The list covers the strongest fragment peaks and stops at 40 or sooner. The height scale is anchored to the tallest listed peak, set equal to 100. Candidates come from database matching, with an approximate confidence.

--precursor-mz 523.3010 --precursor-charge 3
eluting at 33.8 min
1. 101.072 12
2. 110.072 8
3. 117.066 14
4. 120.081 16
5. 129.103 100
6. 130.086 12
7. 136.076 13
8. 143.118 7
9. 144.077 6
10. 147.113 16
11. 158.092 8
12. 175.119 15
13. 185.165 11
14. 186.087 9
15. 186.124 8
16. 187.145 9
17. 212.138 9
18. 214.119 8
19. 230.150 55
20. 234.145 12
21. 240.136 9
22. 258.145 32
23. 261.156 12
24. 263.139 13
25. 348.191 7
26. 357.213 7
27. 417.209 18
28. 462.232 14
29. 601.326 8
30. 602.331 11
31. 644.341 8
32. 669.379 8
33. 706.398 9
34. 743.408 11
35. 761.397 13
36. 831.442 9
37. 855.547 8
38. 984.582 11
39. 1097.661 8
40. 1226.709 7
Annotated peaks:
- y1, 147.113
- y2, 234.145
- y8, 855.547
- y9, 984.582
- y10, 1097.661
- y11, 1226.709
- y13++, 706.398
- b2, 214.119
- y1-NH3, 130.086
- y12-NH3++, 669.379
- a1, 129.103
- a2, 186.124
- GIVS internal, 357.213
- immonium Q, 101.072
Shortlist:
1) (+57.02)-VGQEIEVRPGIVSK 85%
2) anything else 15%
Mods: carbamidomethylation on the N-terminus
Mass error: +5.2 ppm
Share of listed intensity explained: 39%
Backbone bonds with an ion: 8 of 13
Measured neutral mass: 1566.881 Da
Order not fixed by the main ion series: V7-V12

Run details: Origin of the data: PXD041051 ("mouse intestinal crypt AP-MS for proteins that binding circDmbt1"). Sampled organism(s): Mus musculus. Biotin-coupled circDmbt1 or control RNA probe bound to avidin magnetic beads, incubated with intestinal crypt protein extract; bound proteins eluted, silver stained and analysed by LC-MS/MS on a Q Exactive. Experimental condition: material: intestinal crypt protein extract; treatment: circDmbt1 RNA probe pull-down; extract: biotin RNA probe pull-down eluate. Protease for the digest: trypsin. Mass spectrometer Q Exactive, fragmentation HCD.